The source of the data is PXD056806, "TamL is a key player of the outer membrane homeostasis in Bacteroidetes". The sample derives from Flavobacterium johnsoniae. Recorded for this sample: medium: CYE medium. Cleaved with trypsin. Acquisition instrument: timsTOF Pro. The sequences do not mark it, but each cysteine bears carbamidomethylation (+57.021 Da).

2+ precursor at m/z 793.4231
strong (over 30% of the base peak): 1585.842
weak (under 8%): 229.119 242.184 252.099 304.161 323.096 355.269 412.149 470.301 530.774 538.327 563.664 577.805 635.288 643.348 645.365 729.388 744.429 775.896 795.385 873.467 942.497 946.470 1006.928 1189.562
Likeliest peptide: KLIDNEEVEIVER (0.90)
Modified residues: none | Precursor error: -2.7 ppm | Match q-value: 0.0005 | Species: Flavobacterium johnsoniae
Peak labels: b2 (242.184), y2 (304.161), b3 (355.269), b4 (470.301), y5 (645.365), y12++ (729.388), y6 (744.429), y7 (873.467), precursor (1585.842)